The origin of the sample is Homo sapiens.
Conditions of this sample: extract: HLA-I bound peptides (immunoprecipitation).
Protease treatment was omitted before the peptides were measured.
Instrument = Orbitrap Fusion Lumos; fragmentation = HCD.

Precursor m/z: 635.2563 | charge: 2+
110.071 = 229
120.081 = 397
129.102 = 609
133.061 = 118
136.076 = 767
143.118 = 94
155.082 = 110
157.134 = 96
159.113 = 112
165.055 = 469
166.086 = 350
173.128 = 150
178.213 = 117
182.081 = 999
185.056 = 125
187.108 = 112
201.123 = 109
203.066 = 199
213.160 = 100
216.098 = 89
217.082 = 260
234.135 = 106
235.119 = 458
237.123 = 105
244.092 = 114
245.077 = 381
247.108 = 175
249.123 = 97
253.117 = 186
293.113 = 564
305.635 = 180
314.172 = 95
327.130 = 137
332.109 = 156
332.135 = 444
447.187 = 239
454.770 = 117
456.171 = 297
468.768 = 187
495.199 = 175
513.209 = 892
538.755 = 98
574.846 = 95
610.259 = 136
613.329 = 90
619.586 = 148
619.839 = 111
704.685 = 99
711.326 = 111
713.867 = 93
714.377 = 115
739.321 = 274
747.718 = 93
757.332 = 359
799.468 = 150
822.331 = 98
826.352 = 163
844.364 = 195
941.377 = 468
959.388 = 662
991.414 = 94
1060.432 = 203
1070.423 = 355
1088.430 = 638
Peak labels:
110.071	H immonium
120.081	F immonium
136.076	Y immonium
182.081	y1
185.056	internal SD-H2O
203.066	internal SD
217.082	internal DE-CO
235.119	b2
245.077	internal DE
293.113	y2-H2O
305.635	b5++
332.109	internal SDE
332.135	b3-H2O
447.187	internal PFSD
495.199	b4-H2O
513.209	b4
610.259	b5
739.321	b6-H2O
757.332	b6
826.352	b7-H2O
844.364	b7
941.377	b8-H2O
959.388	b8
1060.432	a9
1070.423	b9-H2O
1088.430	b9
First choice: HPDYPFSDEY (confidence 99%)
Modified residues: none
Chemical formula: C59H72N12O20
Calculated mass: 1268.4986 Da
Error: -0.4 ppm
Bonds covered: 7 of 9
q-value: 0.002
From protein: Aldo-keto reductase family 1 member C4 (AKR1C4, P17516)
Protein positions: 314-323
Measured neutral mass: 1268.498 Da
Order not shown by the fragments: H1-P2, D3-Y4